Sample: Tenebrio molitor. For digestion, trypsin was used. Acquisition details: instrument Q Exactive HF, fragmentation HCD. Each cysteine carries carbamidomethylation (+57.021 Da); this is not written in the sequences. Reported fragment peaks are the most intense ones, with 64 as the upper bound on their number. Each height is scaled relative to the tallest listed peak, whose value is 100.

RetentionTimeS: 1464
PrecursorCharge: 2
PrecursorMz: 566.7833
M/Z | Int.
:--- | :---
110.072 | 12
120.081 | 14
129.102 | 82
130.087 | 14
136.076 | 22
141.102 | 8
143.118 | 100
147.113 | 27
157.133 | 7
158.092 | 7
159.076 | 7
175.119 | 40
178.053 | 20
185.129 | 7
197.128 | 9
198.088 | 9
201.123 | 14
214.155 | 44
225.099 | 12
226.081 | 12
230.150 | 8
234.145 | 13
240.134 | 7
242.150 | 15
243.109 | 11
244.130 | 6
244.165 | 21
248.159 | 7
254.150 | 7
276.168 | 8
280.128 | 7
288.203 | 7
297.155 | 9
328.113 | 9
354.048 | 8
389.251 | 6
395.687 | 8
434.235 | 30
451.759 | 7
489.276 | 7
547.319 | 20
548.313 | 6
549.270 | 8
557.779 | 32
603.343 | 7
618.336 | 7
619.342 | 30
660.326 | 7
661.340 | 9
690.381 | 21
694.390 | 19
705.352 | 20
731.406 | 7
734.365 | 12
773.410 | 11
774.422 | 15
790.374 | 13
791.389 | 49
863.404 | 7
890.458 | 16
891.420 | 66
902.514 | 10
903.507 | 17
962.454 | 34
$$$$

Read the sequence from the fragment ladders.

The precursor m/z of 566.7833 at charge 2+ translates to a neutral mass of 1131.552 Da.

y ladder from the C-terminus, baseline water + proton = 19.018:
y1 175.119: +156.101 = R
y2 276.168: +101.049 = T
y3 389.251: +113.083 = L/I
y5 619.342: +230.091 = a gap that may be E + T, or M + V (this step gives no order)
y6 734.365: +115.023 = D
y7 791.389: +57.024 = G
y8 890.458: +99.069 = V
MH+ exceeds the last y ion by 242.10, corresponding to a gap that may be N + Q (this step gives no order)

Reading, N- to C-terminus: [242.10]VGD[230.091]LTR (unresolved stretches are given as masses). Leu and Ile weigh the same, so both are written L.

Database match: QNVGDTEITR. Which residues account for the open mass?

The gap of 242.10 is QN, calculated 242.102.
The gap of 230.091 is TE, calculated 230.090.
Whole peptide: calculated 1131.552 Da, measured 1131.552.

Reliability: 99%
What each peak is: {"y1-NH3": 158.092, "y1": 175.119, "b2-H2O": 225.099, "b2-NH3": 226.081, "b2": 243.109, "y2": 276.168, "y3": 389.251, "parent-H2O 2+": 557.779, "y5": 619.342, "y6": 734.365, "y7": 791.389, "y8": 890.458}